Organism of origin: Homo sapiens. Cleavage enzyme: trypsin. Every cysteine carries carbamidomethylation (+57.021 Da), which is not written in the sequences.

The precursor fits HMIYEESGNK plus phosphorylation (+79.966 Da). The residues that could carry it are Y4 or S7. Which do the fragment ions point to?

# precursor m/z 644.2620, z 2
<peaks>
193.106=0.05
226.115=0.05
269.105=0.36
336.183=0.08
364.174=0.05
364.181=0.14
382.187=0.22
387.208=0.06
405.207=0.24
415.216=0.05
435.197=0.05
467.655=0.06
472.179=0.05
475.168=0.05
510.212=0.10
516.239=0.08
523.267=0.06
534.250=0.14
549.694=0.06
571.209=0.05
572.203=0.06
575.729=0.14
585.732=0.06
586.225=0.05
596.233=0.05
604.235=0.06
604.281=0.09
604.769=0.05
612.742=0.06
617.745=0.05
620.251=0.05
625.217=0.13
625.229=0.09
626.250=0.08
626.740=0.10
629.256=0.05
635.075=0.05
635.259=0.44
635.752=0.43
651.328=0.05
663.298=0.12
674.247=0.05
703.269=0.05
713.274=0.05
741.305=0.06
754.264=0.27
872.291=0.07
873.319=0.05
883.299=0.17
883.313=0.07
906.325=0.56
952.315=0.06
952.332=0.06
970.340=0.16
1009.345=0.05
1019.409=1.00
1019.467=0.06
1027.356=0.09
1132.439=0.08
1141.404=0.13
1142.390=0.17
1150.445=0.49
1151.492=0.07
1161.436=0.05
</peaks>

The modification is assigned to Y4: HMIY(ph)EESGNK. Agreement with y4+ at 405.207, b5+ at 754.264 and b6+ at 883.299 is found for Y4 but not for S7.

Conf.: 0.99
Peaks accounted for: b2+ 269.105 | b3-H2O+ 364.181 | b3+ 382.187 | y4+ 405.207 | y8++ 510.212 | y5-H2O+ 516.239 | y5+ 534.250 | b9++ 571.209 | y9++ 575.729 | b4+ 625.217 | p-H2O++ 635.259 | p-NH3++ 635.752 | y6+ 663.298 | b5+ 754.264 | b6+ 883.299 | y7+ 906.325 | b7-H2O+ 952.332 | b7+ 970.340 | b8-H2O+ 1009.345 | y8+ 1019.409 | b8+ 1027.356 | y9-H2O+ 1132.439 | b9+ 1141.404 | y9+ 1150.445